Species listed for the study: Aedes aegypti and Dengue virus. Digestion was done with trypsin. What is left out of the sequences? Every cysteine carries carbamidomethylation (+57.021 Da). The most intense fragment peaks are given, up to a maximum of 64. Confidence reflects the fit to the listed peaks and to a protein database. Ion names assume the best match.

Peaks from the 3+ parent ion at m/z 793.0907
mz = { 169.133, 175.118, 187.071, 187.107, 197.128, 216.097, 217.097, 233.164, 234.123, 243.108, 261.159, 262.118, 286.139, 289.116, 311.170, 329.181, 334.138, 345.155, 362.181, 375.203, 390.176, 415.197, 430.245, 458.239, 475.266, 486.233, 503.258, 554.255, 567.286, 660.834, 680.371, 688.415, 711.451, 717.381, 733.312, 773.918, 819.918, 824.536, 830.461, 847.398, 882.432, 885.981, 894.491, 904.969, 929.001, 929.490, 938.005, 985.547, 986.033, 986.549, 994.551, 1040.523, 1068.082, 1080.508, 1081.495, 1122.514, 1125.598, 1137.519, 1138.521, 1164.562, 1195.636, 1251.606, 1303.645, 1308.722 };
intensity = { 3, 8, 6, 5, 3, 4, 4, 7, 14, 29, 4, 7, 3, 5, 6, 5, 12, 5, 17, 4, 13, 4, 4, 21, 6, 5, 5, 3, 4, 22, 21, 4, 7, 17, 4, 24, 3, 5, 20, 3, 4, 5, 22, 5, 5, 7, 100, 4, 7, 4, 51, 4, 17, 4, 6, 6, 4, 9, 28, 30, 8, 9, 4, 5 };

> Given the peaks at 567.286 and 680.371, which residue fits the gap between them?
The gap is 113.085, which matches leucine or isoleucine (L/I), residue mass 113.084.

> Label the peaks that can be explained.
175.118 is y1, 567.286 is y5, 680.371 is y6, 882.432 is y8, 1164.562 is y11, 660.834 is y12^2, 717.381 is y13^2, 773.918 is y14^2, 830.461 is y15^2, 894.491 is y16^2, 938.005 is y17^2, 994.551 is y18^2, 1068.082 is y19^2, 243.108 is b3, 390.176 is b4, 503.258 is b5, 1303.645 is y12-17, 885.981 is y16-17^2, 929.001 is y17-18^2, 929.490 is y17-17^2, 985.547 is y18-18^2, 986.033 is y18-17^2, 486.233 is b5-17, 362.181 is a4, 475.266 is a5, 216.097 is int(SQ), 233.164 is int(FL-28), 234.123 is int(NF-28), 261.159 is int(FL), 262.118 is int(NF), 311.170 is int(LSQ-18), 329.181 is int(LSQ), 375.203 is int(NFL)

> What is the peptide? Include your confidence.
GANFLSQLLLRPNASDLTGSFR (confidence 0.99)

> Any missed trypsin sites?
None.

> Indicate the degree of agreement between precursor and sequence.
Using the theoretical m/z of 793.0923, one obtains an error of -2.0 ppm.

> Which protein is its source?
Dolichol-phosphate mannosyltransferase subunit 1 (AaeL_AAEL010227, Q16TI4, Aedes aegypti), residues 146 to 167.